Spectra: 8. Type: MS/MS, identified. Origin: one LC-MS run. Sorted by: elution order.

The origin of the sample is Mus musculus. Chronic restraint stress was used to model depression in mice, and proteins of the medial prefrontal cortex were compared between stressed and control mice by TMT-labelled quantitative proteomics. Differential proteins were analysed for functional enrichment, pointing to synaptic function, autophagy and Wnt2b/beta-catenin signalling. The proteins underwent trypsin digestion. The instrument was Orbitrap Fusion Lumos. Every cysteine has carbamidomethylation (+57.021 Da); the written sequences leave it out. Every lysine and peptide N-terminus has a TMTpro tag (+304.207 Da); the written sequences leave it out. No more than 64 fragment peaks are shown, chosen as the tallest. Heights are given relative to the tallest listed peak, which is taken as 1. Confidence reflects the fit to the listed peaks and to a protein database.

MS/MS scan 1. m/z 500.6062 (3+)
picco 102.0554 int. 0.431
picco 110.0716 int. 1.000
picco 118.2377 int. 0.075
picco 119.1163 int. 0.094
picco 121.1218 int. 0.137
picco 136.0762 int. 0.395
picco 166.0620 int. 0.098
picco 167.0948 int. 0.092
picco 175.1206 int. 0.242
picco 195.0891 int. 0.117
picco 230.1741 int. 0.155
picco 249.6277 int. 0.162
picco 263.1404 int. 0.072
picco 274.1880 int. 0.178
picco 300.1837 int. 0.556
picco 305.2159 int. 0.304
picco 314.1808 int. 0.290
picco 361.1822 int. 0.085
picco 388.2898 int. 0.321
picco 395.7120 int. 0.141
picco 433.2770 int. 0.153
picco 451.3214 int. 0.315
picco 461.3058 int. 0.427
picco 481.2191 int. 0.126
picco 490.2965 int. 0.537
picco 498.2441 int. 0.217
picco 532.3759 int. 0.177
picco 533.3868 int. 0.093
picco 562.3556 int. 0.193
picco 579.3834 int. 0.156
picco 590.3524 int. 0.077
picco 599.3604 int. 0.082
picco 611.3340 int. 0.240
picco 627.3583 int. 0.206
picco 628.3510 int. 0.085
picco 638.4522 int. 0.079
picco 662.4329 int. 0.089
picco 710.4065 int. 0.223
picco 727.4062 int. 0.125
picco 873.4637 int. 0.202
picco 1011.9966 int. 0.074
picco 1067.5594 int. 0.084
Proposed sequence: QGHYVIHGER
Estimated confidence: 0.99
Next best: none
Assigned peaks:
| m/z | ion |
|---|---|
| 175.12 | y1+ |
| 361.18 | y3+ |
| 498.24 | y4+ |
| 249.63 | y4++ |
| 611.33 | y5+ |
| 710.41 | y6+ |
| 873.46 | y7+ |
| 1067.56 | y9+ |
| 433.28 | b1+ |
| 490.30 | b2+ |
| 627.36 | b3+ |
| 314.18 | b3++ |
| 395.71 | b4++ |
| 481.22 | y4-NH3+ |
| 599.36 | a3+ |
| 167.09 | int(GH-CO) |
| 195.09 | int(GH) |
| 263.14 | int(YV) |
| 102.06 | imm. E |
| 110.07 | imm. H |
| 136.08 | imm. Y |
| 305.22 | cleaved tag |

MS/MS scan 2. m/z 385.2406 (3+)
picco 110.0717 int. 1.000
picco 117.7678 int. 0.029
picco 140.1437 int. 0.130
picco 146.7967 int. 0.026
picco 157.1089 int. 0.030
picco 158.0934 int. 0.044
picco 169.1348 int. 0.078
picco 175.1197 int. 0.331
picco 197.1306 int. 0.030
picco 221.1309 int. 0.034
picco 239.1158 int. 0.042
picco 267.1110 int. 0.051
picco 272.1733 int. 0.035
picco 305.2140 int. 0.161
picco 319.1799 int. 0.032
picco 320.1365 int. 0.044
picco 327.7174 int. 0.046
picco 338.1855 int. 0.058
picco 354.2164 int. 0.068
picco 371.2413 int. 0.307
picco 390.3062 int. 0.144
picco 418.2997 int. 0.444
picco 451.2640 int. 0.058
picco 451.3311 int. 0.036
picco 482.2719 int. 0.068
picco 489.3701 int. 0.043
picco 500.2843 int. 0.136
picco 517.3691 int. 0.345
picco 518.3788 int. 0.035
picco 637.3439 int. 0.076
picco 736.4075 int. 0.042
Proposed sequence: LVHEPVR
Estimated confidence: 0.99
Next best: none
Assigned peaks:
| m/z | ion |
|---|---|
| 175.12 | y1+ |
| 371.24 | y3+ |
| 500.28 | y4+ |
| 637.34 | y5+ |
| 736.41 | y6+ |
| 418.30 | b1+ |
| 517.37 | b2+ |
| 327.72 | b3++ |
| 157.11 | y1-H2O+ |
| 158.09 | y1-NH3+ |
| 354.22 | y3-NH3+ |
| 482.27 | y4-H2O+ |
| 390.31 | a1+ |
| 489.37 | a2+ |
| 169.13 | int(PV-CO) |
| 197.13 | int(PV) |
| 239.12 | int(HE-CO) |
| 267.11 | int(HE) |
| 110.07 | imm. H |
| 305.21 | cleaved tag |

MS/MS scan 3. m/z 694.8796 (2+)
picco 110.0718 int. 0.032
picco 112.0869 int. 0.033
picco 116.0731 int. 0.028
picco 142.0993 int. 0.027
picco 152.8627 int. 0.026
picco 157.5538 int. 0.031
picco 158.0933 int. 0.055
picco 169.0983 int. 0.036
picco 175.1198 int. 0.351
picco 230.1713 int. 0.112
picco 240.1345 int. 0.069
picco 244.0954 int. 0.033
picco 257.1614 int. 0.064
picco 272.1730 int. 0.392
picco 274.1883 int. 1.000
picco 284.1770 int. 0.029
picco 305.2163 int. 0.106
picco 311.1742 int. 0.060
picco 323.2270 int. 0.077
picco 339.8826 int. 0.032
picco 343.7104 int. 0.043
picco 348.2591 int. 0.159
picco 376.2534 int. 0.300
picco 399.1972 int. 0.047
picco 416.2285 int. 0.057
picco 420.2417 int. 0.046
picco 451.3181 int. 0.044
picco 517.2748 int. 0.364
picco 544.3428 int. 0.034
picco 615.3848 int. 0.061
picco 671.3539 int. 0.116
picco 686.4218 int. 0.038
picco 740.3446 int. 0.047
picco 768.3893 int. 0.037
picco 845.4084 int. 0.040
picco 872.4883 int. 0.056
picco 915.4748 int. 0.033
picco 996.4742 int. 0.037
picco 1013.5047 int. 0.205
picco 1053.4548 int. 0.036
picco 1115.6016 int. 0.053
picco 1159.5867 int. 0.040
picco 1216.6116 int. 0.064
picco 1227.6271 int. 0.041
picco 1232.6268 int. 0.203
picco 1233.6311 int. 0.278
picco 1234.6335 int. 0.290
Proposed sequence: APAAAADAGDVR
Estimated confidence: 0.99
Next best: none
Assigned peaks:
| m/z | ion |
|---|---|
| 175.12 | y1+ |
| 274.19 | y2+ |
| 517.27 | y5+ |
| 845.41 | y9+ |
| 1013.50 | y11+ |
| 376.25 | b1+ |
| 544.34 | b3+ |
| 615.38 | b4+ |
| 686.42 | b5+ |
| 872.49 | b7+ |
| 158.09 | y1-NH3+ |
| 257.16 | y2-NH3+ |
| 996.47 | y11-NH3+ |
| 348.26 | a1+ |
| 169.10 | int(PA) |
| 240.13 | int(PAA) |
| 244.10 | int(DAG) |
| 311.17 | int(PAAA) |
| 112.09 | imm. R-NH3 |
| 305.22 | cleaved tag |

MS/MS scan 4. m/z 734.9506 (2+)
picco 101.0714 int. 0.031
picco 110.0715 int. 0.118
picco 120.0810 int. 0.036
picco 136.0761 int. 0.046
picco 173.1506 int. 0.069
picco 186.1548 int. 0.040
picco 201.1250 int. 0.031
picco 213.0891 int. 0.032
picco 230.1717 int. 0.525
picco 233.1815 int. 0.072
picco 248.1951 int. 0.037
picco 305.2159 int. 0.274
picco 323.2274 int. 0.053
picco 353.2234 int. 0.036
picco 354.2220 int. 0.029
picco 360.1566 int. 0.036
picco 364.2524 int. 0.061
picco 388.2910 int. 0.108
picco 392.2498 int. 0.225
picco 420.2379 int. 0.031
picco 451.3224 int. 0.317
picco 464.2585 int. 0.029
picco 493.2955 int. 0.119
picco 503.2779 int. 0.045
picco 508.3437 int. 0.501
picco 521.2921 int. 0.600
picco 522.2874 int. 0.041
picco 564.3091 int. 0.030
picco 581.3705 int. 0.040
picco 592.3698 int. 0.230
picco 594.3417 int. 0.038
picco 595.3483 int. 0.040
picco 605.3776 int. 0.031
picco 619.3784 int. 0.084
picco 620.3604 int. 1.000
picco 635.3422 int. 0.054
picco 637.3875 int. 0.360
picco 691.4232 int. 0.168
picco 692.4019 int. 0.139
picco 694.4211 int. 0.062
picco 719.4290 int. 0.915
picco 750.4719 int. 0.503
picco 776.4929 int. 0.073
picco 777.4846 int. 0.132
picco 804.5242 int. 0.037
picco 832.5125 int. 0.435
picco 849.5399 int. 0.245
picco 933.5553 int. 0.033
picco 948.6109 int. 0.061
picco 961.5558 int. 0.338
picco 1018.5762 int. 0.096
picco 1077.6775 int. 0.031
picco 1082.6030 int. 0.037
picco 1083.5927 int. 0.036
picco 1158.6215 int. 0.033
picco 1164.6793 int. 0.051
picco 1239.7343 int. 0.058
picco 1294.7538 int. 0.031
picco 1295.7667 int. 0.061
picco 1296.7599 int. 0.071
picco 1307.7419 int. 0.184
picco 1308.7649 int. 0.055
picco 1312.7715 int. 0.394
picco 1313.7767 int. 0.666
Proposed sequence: SEVVLEGK
Estimated confidence: 0.99
Next best: none
Assigned peaks:
| m/z | ion |
|---|---|
| 451.32 | y1+ |
| 508.34 | y2+ |
| 637.39 | y3+ |
| 750.47 | y4+ |
| 849.54 | y5+ |
| 948.61 | y6+ |
| 392.25 | b1+ |
| 521.29 | b2+ |
| 620.36 | b3+ |
| 719.43 | b4+ |
| 832.51 | b5+ |
| 961.56 | b6+ |
| 1018.58 | b7+ |
| 619.38 | y3-H2O+ |
| 503.28 | b2-H2O+ |
| 364.25 | a1+ |
| 493.30 | a2+ |
| 592.37 | a3+ |
| 804.52 | a5+ |
| 305.22 | cleaved tag |

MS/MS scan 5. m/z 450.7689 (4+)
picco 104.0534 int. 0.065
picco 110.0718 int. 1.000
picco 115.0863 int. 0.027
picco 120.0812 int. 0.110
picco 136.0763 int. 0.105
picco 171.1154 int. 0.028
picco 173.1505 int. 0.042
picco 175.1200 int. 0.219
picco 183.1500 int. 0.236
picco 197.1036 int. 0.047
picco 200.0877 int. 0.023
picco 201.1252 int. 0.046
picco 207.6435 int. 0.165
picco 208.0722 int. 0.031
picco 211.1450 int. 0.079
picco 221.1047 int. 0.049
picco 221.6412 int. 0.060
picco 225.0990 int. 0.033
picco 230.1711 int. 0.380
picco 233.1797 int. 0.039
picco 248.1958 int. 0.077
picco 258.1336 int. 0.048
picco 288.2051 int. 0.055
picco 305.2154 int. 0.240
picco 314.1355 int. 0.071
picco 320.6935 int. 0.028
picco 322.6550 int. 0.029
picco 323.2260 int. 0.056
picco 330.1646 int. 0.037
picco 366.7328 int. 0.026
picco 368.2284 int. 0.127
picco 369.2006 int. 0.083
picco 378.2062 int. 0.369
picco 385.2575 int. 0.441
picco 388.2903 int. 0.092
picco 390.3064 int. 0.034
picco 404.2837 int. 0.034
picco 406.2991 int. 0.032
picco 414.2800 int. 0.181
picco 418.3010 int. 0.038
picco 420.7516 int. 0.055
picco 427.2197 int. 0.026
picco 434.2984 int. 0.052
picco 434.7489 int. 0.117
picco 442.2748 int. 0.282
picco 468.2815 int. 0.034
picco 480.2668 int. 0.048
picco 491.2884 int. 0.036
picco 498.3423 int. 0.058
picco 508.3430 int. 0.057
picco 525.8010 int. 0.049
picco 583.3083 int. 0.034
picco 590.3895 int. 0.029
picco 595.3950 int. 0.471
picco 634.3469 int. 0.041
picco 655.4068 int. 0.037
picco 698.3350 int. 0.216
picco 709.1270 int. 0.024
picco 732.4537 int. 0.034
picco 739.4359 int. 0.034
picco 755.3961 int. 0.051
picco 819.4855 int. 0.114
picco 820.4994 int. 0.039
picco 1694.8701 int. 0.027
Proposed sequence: HPTDLLSHPLPLR
Estimated confidence: 0.99
Next best: none
Assigned peaks:
| m/z | ion |
|---|---|
| 175.12 | y1+ |
| 288.21 | y2+ |
| 385.26 | y3+ |
| 498.34 | y4+ |
| 595.40 | y5+ |
| 732.45 | y6+ |
| 366.73 | y6++ |
| 819.49 | y7+ |
| 442.27 | b1+ |
| 221.64 | b1++ |
| 320.69 | b3++ |
| 755.40 | b4+ |
| 378.21 | b4++ |
| 434.75 | b5++ |
| 491.29 | b6++ |
| 368.23 | y3-NH3+ |
| 369.20 | b4-H2O++ |
| 525.80 | b7-H2O++ |
| 414.28 | a1+ |
| 183.15 | int(PL-CO) |
| 197.10 | int(SH-CO) |
| 201.13 | int(LS) |
| 211.15 | int(PL) |
| 225.10 | int(SH) |
| 314.14 | int(PTD) |
| 330.16 | int(TDL) |
| 427.22 | int(PTDL) |
| 110.07 | imm. H |
| 305.22 | cleaved tag |

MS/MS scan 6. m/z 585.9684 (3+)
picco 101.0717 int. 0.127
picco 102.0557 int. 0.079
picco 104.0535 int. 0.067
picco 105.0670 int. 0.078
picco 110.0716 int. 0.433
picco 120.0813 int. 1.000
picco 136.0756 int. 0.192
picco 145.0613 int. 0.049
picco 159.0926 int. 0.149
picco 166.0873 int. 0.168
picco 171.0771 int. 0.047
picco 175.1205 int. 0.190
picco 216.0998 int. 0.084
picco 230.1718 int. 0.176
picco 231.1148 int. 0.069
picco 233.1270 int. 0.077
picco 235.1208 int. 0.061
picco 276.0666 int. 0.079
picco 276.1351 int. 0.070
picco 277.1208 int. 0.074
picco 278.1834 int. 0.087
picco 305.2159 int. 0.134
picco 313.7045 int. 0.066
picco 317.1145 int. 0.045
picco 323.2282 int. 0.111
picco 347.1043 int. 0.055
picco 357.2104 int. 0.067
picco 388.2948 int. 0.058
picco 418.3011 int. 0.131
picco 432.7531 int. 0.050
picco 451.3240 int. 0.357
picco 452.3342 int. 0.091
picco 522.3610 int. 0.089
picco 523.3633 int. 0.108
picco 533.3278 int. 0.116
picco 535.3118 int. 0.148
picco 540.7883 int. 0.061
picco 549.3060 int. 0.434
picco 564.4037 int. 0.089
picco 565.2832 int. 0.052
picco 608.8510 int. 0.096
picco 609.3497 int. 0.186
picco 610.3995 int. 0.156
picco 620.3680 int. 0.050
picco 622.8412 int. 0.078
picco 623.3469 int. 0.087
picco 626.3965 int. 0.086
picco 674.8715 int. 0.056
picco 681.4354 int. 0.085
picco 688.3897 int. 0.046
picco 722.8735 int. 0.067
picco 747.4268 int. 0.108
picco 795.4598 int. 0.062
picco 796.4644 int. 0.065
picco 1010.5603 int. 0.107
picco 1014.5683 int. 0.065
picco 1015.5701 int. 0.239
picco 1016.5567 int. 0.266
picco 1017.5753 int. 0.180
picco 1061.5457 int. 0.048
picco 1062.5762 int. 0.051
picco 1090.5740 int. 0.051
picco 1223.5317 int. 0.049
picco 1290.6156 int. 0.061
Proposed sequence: LDSSRPHFMSQF
Estimated confidence: 0.99
Next best: none
Assigned peaks:
| m/z | ion |
|---|---|
| 166.09 | y1+ |
| 418.30 | b1+ |
| 533.33 | b2+ |
| 549.31 | b7++ |
| 622.84 | b8++ |
| 276.14 | y2-H2O+ |
| 277.12 | y2-NH3+ |
| 540.79 | b7-NH3++ |
| 722.87 | b10-H2O++ |
| 101.07 | imm. Q |
| 104.05 | imm. M |
| 110.07 | imm. H |
| 120.08 | imm. F |
| 305.22 | cleaved tag |
| 623.35 | b8++ isotope |

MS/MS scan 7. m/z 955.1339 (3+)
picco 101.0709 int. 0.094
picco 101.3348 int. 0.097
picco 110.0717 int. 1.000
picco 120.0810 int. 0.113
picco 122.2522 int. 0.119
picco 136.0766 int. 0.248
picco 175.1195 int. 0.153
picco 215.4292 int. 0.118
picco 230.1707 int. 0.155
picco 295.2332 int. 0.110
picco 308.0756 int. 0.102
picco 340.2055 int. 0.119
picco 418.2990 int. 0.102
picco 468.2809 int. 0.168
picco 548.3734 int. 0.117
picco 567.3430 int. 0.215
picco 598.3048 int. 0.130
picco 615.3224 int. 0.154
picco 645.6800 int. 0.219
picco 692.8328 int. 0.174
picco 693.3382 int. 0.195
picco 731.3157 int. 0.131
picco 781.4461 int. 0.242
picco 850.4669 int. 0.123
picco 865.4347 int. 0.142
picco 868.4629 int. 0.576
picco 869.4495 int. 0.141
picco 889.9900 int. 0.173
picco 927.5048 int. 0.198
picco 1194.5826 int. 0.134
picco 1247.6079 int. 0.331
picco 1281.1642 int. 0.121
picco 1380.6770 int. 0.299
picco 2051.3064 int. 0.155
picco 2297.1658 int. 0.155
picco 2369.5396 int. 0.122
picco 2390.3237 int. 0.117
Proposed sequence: YVWDYTDHVWTEVYSPSQQR
Estimated confidence: 0.90
Next best: none
Assigned peaks:
| m/z | ion |
|---|---|
| 175.12 | y1+ |
| 615.32 | y5+ |
| 865.43 | y7+ |
| 1194.58 | y10+ |
| 1380.68 | y11+ |
| 468.28 | b1+ |
| 567.34 | b2+ |
| 868.46 | b4+ |
| 1247.61 | b7+ |
| 692.83 | b8++ |
| 598.30 | y5-NH3+ |
| 101.07 | imm. Q |
| 110.07 | imm. H |
| 136.08 | imm. Y |
| 693.34 | b8++ isotope |

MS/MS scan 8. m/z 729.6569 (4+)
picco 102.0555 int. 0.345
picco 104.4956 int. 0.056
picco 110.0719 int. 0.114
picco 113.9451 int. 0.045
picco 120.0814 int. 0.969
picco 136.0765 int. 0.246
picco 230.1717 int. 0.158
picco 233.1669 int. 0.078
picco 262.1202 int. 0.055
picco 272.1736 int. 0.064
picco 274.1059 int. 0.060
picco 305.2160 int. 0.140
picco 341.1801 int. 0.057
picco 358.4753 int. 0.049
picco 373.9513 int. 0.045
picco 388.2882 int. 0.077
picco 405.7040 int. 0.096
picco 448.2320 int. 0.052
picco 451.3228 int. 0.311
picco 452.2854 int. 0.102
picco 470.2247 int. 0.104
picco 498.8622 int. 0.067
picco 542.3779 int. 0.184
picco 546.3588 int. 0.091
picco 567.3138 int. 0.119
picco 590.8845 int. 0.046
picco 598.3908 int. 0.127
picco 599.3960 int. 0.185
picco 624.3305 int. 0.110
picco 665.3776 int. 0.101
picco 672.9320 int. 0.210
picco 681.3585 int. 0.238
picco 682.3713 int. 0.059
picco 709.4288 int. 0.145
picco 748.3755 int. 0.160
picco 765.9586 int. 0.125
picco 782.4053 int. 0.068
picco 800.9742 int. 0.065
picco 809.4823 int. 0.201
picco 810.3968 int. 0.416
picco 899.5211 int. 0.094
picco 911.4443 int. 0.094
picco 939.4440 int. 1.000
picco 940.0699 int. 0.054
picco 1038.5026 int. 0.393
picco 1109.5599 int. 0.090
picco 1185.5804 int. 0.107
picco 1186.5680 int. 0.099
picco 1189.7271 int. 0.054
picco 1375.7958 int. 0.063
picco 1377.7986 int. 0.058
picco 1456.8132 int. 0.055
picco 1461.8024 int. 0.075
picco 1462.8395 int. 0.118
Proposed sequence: FDGGEEVFLSGEFNSLKK
Estimated confidence: 0.99
Next best: none
Assigned peaks:
| m/z | ion |
|---|---|
| 451.32 | y1+ |
| 498.86 | y3++ |
| 542.38 | y4++ |
| 599.40 | y5++ |
| 672.93 | y6++ |
| 765.96 | y8++ |
| 809.48 | y9++ |
| 452.29 | b1+ |
| 567.31 | b2+ |
| 624.33 | b3+ |
| 681.36 | b4+ |
| 810.40 | b5+ |
| 939.44 | b6+ |
| 1038.50 | b7+ |
| 1185.58 | b8+ |
| 590.88 | y5-NH3++ |
| 800.97 | y9-NH3++ |
| 782.41 | a5+ |
| 911.44 | a6+ |
| 262.12 | int(FN) |
| 274.11 | int(SGE) |
| 102.06 | imm. E |
| 120.08 | imm. F |
| 305.22 | cleaved tag |